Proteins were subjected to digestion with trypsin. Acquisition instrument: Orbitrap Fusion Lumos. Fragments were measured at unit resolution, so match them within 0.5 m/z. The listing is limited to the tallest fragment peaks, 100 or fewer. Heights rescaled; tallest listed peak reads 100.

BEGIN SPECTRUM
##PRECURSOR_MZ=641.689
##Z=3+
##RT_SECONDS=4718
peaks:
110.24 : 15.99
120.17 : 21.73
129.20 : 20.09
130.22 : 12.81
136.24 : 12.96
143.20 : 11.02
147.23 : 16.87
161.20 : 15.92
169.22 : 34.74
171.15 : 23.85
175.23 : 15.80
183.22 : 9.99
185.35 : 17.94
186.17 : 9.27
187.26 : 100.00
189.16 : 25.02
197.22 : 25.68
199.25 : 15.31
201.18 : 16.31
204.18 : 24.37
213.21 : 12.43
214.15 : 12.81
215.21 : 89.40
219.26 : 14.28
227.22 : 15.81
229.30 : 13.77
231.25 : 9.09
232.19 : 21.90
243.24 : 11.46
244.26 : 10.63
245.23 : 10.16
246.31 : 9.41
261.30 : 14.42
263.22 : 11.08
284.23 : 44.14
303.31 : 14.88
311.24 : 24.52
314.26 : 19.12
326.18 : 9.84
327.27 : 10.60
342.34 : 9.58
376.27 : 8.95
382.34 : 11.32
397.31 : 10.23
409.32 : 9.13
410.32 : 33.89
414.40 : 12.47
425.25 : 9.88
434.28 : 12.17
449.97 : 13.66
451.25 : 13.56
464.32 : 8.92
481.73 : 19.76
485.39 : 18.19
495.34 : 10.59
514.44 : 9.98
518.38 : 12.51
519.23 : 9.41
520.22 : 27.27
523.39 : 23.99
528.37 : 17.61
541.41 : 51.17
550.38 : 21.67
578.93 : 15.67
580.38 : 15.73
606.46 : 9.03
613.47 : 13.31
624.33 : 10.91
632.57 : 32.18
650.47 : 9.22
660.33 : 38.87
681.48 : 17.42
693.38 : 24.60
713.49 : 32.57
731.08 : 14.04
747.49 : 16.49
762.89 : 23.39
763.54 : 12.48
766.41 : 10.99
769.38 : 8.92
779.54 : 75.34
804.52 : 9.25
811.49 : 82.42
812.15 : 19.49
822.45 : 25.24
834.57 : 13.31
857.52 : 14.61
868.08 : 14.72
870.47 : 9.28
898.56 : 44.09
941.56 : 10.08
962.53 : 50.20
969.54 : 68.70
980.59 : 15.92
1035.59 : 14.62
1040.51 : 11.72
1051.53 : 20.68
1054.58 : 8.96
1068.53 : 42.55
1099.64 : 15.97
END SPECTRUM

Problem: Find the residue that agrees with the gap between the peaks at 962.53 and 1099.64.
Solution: The spacing of 137.11 matches histidine (H), whose residue mass is 137.06.

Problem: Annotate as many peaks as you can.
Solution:
m/z 110.24: imm H
m/z 175.23: y_1
m/z 189.16: b_2
m/z 284.23: b_3-H2O
m/z 481.73: y_8^2+ or b_9^2+
m/z 541.41: y_14^3+
m/z 550.38: y_9^2+
m/z 693.38: b_7-H2O
m/z 713.49: y_12^2+
m/z 762.89: y_13^2+
m/z 766.41: y_6
m/z 811.49: y_14^2+
m/z 868.08: y_15^2+
m/z 962.53: y_8
m/z 1099.64: y_9

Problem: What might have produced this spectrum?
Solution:
1. TSLPVNVLHPVLM(ox)AM(ox)LR (confident)

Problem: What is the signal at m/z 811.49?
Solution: That peak, m/z 811.49, is y_14^2+: the last 14 residues (PVNVLHPVLMAMLR), charge 2+.